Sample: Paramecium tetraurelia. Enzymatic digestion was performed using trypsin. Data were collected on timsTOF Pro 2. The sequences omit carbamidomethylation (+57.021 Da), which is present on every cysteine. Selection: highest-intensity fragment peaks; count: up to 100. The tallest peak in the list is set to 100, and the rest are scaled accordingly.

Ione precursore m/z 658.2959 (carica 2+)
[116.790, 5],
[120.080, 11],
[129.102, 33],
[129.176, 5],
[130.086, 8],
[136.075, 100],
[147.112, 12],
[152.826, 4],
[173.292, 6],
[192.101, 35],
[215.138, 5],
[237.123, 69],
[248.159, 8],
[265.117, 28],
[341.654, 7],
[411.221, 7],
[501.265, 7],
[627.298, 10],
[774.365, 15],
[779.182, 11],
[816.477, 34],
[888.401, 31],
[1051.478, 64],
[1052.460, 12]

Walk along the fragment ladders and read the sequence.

Precursor m/z 658.2959, charge 2+, neutral mass 1314.577 Da.

Series: y; read from: C-terminus; start: water plus a proton (19.018):
y1 147.112: +128.094 = K
y2 248.159: +101.047 = T
y3 411.221: +163.062 = Y
y5 627.298: +216.077 = perhaps D + T, or E + S (order unknown)
y6 774.365: +147.067 = F
y7 888.401: +114.036 = N
y8 1051.478: +163.077 = Y
Remaining mass between the last y ion and MH+: 264.11 = perhaps T + Y (order unknown)

The steps fix [264.11]YNF[216.077]YTK, where a mass stands for residues that they leave open.

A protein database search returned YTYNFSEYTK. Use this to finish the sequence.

YT weighs 264.111, for the gap of 264.11.
SE weighs 216.075, for the gap of 216.077.
The whole peptide comes to 1314.577 Da, against 1314.577 measured.

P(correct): 99%
Assigned peaks: 147.112 y1, 248.159 y2, 411.221 y3, 627.298 y5, 774.365 y6, 888.401 y7, 1051.478 y8, 265.117 b2, 129.102 y1-H2O, 130.086 y1-NH3, 237.123 a2, 120.080 Imm-F, 136.075 Imm-Y